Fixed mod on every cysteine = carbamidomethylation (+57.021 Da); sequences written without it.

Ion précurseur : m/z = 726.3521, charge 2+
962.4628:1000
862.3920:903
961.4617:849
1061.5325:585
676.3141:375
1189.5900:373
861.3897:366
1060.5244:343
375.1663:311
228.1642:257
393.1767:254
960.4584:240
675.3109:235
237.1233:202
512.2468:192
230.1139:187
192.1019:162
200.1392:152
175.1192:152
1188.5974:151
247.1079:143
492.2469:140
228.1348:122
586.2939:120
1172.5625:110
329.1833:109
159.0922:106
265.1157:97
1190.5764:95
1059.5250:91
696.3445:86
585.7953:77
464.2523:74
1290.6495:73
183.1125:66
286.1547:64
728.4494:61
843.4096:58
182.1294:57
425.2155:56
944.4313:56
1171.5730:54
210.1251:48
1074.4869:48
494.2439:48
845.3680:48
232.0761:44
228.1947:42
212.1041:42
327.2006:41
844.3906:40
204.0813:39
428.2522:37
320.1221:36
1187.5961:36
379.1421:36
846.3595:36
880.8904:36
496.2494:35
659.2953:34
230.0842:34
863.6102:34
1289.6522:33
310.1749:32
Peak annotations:
- y1 +R, 175.1192
- y3 +SY, 425.2155
- y4 +S, 512.2468
- y5 +Y, 675.3109
- y6 +W, 861.3897
- y7 +V, 960.4584
- y8 +V, 1059.5250
- y9 +Q, 1187.5961
- b2 +YT, 265.1157
- b3 +Q, 393.1767
- b4 +V, 492.2469
- b2-H2O, 247.1079
- b3-H2O, 375.1663
- a2, 237.1233
- a4, 464.2523
- int QVV, 327.2006
- int TQV, 329.1833
- int TQVV, 428.2522
- imm W, 159.0922
Ranking:
- YTQVVWYSSYR | 0.99
Monoisotopic mass: 1450.6881 Da
Precursor error: +1.1 ppm
Intensity explained: 29%
Bond coverage: 8 of 10
Observed mass: 1450.690 Da
Cleavage: one end was not made by the enzyme
Stretches of unproven order: Y1-T2, S9-Y10

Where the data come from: The sample derives from Equus caballus. The sample: material: spermatozoa (semen pellet). Peptides were generated by digestion with trypsin. Note that the data were acquired on Q Exactive HF with HCD fragmentation.